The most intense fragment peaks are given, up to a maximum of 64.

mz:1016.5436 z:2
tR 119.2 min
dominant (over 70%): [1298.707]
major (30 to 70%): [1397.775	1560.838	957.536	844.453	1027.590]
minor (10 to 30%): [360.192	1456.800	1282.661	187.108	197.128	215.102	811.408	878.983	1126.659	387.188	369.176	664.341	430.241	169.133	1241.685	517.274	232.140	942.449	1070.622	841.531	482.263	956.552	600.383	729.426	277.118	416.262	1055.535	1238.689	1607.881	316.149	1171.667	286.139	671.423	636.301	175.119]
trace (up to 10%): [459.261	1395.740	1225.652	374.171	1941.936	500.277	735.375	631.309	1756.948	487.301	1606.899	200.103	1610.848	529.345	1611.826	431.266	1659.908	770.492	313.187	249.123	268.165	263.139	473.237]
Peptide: FQPVYVGDVADAVAIALAGR [0.99]
Modifications: none | Calculated mass: 2031.0789 Da | Backbone bonds with an ion: 17 of 19 | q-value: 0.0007
Explained peaks:
  1298.707 y14
  1397.775 y15
  1560.838 y16
  1027.590 y11
  360.192 internal PVY
  878.983 y18^2+
  1126.659 y12
  1241.685 y13
  232.140 y2
  841.531 y9
  956.552 y10
  600.383 y6
  416.262 y4
  286.139 internal DVA
  671.423 y7
  175.119 y1
  459.261 internal PVYV
  631.309 internal PVYVGD
  1756.948 y18
  487.301 y5
  1659.908 y17
  770.492 y8
  313.187 internal ALAG

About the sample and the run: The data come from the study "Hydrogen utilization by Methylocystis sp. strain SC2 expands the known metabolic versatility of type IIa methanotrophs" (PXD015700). Source species: Methylocystis hydrogenophila. The sample: strain: SC2; material: cells. Peptides were generated by digestion with trypsin. MS instrument: Q Exactive.